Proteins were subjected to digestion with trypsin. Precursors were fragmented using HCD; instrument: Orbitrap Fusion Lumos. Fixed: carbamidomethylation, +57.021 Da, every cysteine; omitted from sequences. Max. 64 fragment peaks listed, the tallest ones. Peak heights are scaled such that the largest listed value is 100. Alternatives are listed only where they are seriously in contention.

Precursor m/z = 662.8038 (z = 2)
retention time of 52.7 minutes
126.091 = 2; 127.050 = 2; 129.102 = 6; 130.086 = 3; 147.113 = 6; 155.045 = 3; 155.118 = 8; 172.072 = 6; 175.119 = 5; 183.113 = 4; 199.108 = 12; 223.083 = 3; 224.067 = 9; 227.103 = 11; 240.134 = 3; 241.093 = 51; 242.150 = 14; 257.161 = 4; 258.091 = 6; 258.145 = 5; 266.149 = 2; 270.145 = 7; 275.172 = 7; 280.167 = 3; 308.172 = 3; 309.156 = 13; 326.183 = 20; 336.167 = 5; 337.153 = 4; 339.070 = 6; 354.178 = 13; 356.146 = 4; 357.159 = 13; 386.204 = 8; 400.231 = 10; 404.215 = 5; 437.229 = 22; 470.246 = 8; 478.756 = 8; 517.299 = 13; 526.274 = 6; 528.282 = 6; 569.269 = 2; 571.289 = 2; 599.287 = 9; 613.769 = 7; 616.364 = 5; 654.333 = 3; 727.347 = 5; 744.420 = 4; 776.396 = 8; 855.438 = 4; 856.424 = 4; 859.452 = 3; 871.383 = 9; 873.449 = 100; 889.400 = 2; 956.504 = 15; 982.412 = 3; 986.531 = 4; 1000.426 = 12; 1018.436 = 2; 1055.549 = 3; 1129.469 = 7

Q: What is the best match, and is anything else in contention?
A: GNS[Phospho]LPCVLEQK
How sure: 99%

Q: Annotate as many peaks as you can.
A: y1-H2O at 129.102 | y1-NH3 at 130.086 | y1 at 147.113 | b2-NH3 at 155.045 | b2 at 172.072 | b3-H3PO4 at 241.093 | y2-H2O at 257.161 | internal PC at 258.091 | y2-NH3 at 258.145 | y2 at 275.172 | b3 at 339.070 | b4-H3PO4 at 354.178 | internal PCV at 357.159 | y3-H2O at 386.204 | y3 at 404.215 | y7 2+ at 437.229 | internal LPCV at 470.246 | y4 at 517.299 | y9-H3PO4 2+ at 528.282 | internal PCVLE at 599.287 | y5 at 616.364 | internal PCVLEQ at 727.347 | y6 at 776.396 | y7-H2O at 855.438 | y7-NH3 at 856.424 | y7 at 873.449 | y8 at 986.531 | y9-H3PO4 at 1055.549